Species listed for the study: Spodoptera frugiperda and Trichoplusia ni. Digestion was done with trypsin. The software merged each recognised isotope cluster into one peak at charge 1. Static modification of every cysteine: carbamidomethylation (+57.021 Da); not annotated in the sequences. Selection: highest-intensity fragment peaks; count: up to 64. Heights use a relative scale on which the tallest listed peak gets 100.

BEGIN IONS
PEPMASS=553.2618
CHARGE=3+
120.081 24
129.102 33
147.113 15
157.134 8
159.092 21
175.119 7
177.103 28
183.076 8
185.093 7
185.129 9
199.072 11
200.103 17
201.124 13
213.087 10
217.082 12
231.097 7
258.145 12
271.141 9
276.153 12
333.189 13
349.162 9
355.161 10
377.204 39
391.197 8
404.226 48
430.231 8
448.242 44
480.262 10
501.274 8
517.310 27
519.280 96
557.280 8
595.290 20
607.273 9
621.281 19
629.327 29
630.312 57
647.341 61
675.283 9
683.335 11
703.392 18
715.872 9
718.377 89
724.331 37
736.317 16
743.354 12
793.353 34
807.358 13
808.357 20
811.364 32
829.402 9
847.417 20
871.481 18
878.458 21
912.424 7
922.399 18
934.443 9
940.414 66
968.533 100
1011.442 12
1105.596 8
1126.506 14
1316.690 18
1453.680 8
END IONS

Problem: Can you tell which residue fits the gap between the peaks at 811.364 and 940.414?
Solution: Gap 129.050: glutamate (E), residue mass 129.043.

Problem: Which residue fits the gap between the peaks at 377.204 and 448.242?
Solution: A difference of 71.038 is observed; it matches alanine (A), residue mass 71.037.

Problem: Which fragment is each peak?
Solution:
147.113,y1
276.153,y2
377.204,y3
448.242,y4
519.280,y5
647.341,y6
718.377,y7
847.417,y8
934.443,y9
1453.680,y13
333.189,b3
480.262,b4
595.290,b5
724.331,b6
811.364,b7
940.414,b8
1011.442,b9
129.102,y1-H2O
258.145,y2-H2O
430.231,y4-H2O
501.274,y5-H2O
629.327,y6-H2O
630.312,y6-NH3
829.402,y8-H2O
793.353,b7-H2O
922.399,b8-H2O
177.103,a2
199.072,int(ES-H2O)
200.103,int(AQ)
213.087,int(TE-H2O)
217.082,int(ES)
231.097,int(TE)
271.141,int(AQA)
391.197,int(KFD)
120.081,F immonium

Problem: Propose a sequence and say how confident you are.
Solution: GFKFDESEAQAATEK (high)

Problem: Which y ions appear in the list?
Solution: y1, y2, y3, y4, y5, y6, y7, y8, y9 and y13.